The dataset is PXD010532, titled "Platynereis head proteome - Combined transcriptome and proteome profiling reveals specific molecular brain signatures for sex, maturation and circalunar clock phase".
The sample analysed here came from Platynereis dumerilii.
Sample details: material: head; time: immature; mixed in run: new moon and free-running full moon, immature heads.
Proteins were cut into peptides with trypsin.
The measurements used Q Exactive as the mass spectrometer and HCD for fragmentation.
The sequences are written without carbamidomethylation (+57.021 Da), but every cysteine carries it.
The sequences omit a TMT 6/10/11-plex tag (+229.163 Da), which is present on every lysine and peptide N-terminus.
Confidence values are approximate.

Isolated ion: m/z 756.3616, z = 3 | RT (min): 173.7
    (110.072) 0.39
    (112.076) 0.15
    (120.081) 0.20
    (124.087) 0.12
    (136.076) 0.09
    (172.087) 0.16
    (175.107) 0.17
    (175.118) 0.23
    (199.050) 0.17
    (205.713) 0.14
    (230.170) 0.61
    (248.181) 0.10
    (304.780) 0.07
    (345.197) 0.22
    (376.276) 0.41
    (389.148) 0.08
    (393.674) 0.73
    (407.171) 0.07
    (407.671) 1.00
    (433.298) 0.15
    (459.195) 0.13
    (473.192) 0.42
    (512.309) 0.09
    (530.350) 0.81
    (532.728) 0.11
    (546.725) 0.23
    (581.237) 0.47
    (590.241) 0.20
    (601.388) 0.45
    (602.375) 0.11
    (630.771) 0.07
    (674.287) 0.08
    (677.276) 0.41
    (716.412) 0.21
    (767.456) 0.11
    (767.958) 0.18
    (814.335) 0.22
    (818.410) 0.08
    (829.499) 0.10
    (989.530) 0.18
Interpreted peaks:
110.07 immonium H
120.08 immonium F
230.17 cleaved tag
345.20 b1
376.28 y1
389.15 CLD internal
407.67 b5²⁺
433.30 y2
473.19 b6²⁺
530.35 y3
546.73 b7²⁺
581.24 b8-H2O²⁺
590.24 b8²⁺
601.39 y4
630.77 b9-H2O²⁺
677.28 b4
716.41 y5
814.34 b5
829.50 y6
989.53 y7
Candidates: {"N[+0.9840]GCDHMFSVCLDAPGK": 0.99}
Mods: deamidation on N1 | Chemical formula: C90[13C]8H153N23[15N]2O30S3 | Calculated monoisotopic mass: 2266.0586 Da | Share of listed intensity explained: 69% | Residues whose order the peaks leave open: G2-D4